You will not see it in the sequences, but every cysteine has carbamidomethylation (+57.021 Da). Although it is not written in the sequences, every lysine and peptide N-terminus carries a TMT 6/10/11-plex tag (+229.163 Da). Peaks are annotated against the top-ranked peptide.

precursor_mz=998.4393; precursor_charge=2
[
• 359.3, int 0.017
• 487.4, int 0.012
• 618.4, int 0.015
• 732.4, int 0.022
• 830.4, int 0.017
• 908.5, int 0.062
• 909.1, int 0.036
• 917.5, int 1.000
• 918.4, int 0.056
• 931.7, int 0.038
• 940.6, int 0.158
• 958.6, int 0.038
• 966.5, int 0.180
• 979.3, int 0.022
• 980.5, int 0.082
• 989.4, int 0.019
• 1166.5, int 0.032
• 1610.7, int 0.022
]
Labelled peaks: 966.5 (b6) | 1166.5 (b8) | 732.4 (y8-H3PO4) | 1610.7 (b14-H3PO4) | 359.3 (b1) | 830.4 (y8) | 618.4 (b3) | 487.4 (b2)
Assignment: EQMM(ox)NSSIS(ph)SGSGSLR
Match probability: 25%
Runners-up: EQMM(ox)NSSISSGSGS(ph)LR (confidence 20%); EQMM(ox)NSSISSGS(ph)GSLR (confidence 20%); EQMM(ox)NSSISS(ph)GSGSLR (confidence 20%)
The peaks do not settle the modification site.
Protein's organism: Homo sapiens; Precursor neutral mass: 1994.864 Da

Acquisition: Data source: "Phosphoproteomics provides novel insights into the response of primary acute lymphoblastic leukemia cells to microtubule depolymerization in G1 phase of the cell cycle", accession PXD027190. The biological source of the sample is Homo sapiens. Conditions of this sample: strain: ALL-5 primary acute lymphoblastic leukemia cells; material: cells (G1 phase, elutriated); health: acute lymphoblastic leukemia; medium: Iscove's Modified Dulbecco's Medium with supplements; extract: phosphopeptide enriched (TiO2 and Fe-NTA). Proteolytic enzyme: trypsin. The instrument in this experiment was Orbitrap Fusion Lumos. The fragment scans are low resolution (about ±0.5 m/z).